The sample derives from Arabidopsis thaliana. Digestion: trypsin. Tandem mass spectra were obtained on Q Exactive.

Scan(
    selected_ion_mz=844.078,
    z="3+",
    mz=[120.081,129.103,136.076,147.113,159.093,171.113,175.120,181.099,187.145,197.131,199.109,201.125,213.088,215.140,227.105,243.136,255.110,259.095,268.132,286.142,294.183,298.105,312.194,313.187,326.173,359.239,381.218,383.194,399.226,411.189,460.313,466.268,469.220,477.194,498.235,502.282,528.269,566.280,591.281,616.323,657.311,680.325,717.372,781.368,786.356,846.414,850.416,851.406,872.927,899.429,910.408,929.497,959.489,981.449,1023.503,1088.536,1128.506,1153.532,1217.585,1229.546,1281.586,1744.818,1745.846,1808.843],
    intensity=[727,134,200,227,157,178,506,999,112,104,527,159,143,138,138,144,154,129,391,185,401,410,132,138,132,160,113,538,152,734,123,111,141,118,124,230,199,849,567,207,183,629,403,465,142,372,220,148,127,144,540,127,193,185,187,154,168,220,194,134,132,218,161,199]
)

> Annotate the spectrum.
y1 +R at 175.120, y3 +FM[Oxidation] at 469.220, y4 +P at 566.280, y5 +N at 680.325, y6 +T at 781.368, y7 +E at 910.408, y8 +L at 1023.503, y10 +EE at 1281.586, y15 at 1808.843, b3 +[Gln->pyro-Glu]-QAD at 298.105, b4 +L at 411.189, y4-CH4SO at 502.282, y5-CH4SO at 616.323, y6-CH4SO at 717.372, y7-CH4SO at 846.414, y9-CH4SO at 1088.536, y10-CH4SO at 1217.585, b6-H2O at 591.281, a4 at 383.194, int(PST-H2O) at 268.132, int(PST) at 286.142, int(LPT-H2O) at 294.183, int(LPT) at 312.194, int(DLP) at 326.173, int(TIPS) at 399.226, int(PSTLE) at 528.269, int(PSTLEE) at 657.311, F immonium at 120.081

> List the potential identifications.
[Gln->pyro-Glu]-QADLPTIPSTLEEELETNPFM[Oxidation]R (99%)